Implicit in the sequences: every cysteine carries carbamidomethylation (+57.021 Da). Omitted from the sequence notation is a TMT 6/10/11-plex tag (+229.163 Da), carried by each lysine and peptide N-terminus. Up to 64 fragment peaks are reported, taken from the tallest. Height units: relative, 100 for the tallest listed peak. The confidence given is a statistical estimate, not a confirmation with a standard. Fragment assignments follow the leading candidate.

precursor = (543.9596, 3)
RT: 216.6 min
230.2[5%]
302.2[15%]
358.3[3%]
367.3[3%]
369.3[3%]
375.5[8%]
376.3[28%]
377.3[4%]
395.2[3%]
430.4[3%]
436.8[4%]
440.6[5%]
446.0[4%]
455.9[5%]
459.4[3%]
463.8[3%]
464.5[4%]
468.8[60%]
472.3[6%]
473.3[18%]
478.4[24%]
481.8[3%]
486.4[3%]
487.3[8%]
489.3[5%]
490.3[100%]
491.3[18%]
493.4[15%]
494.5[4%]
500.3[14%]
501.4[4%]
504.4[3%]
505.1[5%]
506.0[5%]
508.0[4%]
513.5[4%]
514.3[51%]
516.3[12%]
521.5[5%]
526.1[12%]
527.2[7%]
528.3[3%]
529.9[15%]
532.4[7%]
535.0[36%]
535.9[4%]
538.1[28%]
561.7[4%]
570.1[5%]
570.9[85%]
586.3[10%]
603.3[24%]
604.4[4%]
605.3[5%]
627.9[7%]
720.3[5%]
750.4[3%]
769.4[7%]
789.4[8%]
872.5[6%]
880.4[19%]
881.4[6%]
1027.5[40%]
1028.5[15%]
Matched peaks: 376.3 (y1), 490.3 (y2), 603.3 (y3), 302.2 (y3++), 750.4 (y4), 455.9 (y5++), 513.5 (y6++), 605.3 (b3), 720.3 (b4), 880.4 (b5), 1027.5 (b6), 514.3 (b6++), 570.9 (b7++), 627.9 (b8++), 358.3 (y1-H2O), 472.3 (y2-H2O), 473.3 (y2-NH3), 586.3 (y3-NH3), 538.1 (p-H2O+++), 377.3 (y1 isotope), 491.3 (y2 isotope), 604.4 (y3 isotope), 881.4 (b5 isotope), 1028.5 (b6 isotope)
Top candidate: DFIDCFLNK
Confidence: 99%
Modifications: only the fixed ones | Molecular formula: C69[13C]8H118N14[15N]2O20S | Calculated monoisotopic mass: 1628.8638 Da | Precursor error: -4.2 ppm | Matched intensity: 60% | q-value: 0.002 | Stretches of unproven order: D1-I3

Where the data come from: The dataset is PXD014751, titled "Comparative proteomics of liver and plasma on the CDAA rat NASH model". Taxon: Rattus norvegicus. Recorded for this sample: strain: Han Wistar (RjHan:WI); time: 12 weeks on diet; diet: CDAA and CSAA animals mixed in one TMT plex. Cleavage enzyme: trypsin. Spectra from Orbitrap Fusion Lumos, fragmentation method CID. Expect fragment mass errors of up to 0.5 m/z.